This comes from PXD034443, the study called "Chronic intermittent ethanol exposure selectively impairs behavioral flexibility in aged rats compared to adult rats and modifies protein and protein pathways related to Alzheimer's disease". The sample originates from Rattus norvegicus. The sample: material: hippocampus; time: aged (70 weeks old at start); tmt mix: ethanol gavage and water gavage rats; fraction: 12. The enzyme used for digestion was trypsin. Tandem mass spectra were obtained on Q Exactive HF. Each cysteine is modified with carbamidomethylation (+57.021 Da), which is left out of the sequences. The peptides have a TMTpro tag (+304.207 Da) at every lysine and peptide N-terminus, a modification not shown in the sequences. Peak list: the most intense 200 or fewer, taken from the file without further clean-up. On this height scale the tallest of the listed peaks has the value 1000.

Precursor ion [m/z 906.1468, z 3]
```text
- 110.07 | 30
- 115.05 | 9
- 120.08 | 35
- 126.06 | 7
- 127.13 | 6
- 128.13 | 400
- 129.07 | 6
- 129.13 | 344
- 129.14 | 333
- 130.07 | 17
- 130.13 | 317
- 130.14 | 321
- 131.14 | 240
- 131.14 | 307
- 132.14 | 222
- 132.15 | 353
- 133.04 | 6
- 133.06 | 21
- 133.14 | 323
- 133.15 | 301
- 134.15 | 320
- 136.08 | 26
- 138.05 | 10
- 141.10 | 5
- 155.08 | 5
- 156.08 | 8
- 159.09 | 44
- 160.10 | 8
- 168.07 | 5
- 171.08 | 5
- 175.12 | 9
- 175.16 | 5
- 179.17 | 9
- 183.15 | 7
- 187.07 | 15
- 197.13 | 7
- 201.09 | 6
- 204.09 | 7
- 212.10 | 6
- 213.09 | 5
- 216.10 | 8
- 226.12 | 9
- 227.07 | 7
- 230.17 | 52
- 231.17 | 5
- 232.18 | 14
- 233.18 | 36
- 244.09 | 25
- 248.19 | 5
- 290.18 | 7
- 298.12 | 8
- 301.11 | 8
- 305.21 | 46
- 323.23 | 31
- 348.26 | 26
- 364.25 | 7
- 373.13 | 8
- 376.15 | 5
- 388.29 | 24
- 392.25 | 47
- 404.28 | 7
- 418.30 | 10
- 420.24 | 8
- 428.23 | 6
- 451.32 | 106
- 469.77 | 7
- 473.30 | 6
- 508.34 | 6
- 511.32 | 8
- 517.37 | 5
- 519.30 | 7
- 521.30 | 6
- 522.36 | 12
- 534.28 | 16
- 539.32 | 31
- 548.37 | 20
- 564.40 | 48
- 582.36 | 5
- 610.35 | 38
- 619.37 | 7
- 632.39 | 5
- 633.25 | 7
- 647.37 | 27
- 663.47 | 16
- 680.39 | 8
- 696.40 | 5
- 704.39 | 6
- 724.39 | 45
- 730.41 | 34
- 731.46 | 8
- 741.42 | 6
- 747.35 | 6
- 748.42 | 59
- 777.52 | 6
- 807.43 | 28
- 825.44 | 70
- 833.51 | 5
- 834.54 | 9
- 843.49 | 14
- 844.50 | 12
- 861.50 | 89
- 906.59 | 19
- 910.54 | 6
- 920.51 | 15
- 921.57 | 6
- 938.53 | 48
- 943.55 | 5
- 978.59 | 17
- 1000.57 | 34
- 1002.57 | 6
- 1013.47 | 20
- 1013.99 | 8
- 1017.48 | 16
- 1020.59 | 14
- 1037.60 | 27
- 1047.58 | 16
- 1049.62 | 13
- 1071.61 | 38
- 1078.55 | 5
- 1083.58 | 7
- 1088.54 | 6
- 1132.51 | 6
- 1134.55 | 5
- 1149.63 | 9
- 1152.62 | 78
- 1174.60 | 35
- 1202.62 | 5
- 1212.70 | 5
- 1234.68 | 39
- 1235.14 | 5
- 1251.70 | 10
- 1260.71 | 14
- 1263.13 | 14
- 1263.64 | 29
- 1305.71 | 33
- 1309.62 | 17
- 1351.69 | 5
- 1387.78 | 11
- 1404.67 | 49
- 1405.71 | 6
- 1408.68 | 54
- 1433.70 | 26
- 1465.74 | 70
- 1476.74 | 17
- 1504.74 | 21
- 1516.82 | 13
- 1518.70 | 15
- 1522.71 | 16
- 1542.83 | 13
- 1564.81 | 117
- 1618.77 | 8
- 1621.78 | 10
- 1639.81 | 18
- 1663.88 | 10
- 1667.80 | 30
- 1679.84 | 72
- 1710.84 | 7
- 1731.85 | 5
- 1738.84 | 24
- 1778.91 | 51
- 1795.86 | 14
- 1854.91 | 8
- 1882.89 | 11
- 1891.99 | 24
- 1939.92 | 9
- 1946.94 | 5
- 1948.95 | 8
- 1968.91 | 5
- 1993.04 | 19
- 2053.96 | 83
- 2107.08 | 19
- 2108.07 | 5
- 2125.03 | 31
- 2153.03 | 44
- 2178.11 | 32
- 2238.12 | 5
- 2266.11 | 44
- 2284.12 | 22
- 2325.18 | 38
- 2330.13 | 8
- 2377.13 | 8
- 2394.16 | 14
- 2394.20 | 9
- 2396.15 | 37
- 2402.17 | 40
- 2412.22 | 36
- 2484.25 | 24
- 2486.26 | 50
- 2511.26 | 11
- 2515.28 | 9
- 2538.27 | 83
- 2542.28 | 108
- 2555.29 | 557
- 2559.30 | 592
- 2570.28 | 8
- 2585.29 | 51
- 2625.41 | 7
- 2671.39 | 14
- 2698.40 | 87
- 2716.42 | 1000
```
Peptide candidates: {"SFANTLVDVCAYAGSGNVLK and a sodium ion in place of a proton (+21.982 Da), position not fixed by the fragments": "90%"}
Source protein: 26S proteasome non-ATPase regulatory subunit 2 (Psmd2, Q4FZT9)
Species: Rattus norvegicus
Peak annotations: 120.08 (imm F) | 127.13 (reporter ion) | 128.13 (reporter ion) | 129.13 (reporter ion) | 129.14 (reporter ion) | 130.13 (reporter ion) | 130.14 (reporter ion) | 131.14 (reporter ion) | 131.14 (reporter ion) | 132.14 (reporter ion) | 132.15 (reporter ion) | 133.04 (imm C(cam)) | 133.14 (reporter ion) | 133.15 (reporter ion) | 134.15 (reporter ion) | 136.08 (imm Y) | 216.10 (int. AGS) | 305.21 (cleaved tag) | 364.25 (a1) | 392.25 (b1) | 451.32 (y1) | 511.32 (a2) | 521.30 (b2-H2O) | 539.32 (b2) | 564.40 (y2) | 582.36 (a3) | 610.35 (b3) | 663.47 (y3) | 696.40 (a4) | 724.39 (b4) | 777.52 (y4) | 807.43 (b5-H2O) | 825.44 (b5) | 834.54 (y5) | 910.54 (a6) | 920.51 (b6-H2O) | 921.57 (y6) | 938.53 (b6) | 978.59 (y7) | 1037.60 (b7) | 1049.62 (y8) | 1174.60 (b8) | 1212.70 (y9) | 1405.71 (a10) | 1433.70 (b10) | 1476.74 (a11) | 1504.74 (b11) | 1542.83 (y12) | 1639.81 (a12) | 1667.80 (b12) | 1679.84 (y13) | 1710.84 (a13) | 1738.84 (b13) | 1778.91 (y14) | 1795.86 (b14) | 1854.91 (a15) | 1882.89 (b15) | 1891.99 (y15) | 1939.92 (b16) | 1993.04 (y16) | 2053.96 (b17) | 2107.08 (y17) | 2108.07 (y17 13C) | 2125.03 (a18) | 2153.03 (b18) | 2178.11 (y18) | 2238.12 (a19) | 2266.11 (b19) | 2325.18 (y19) | 2716.42 (precursor)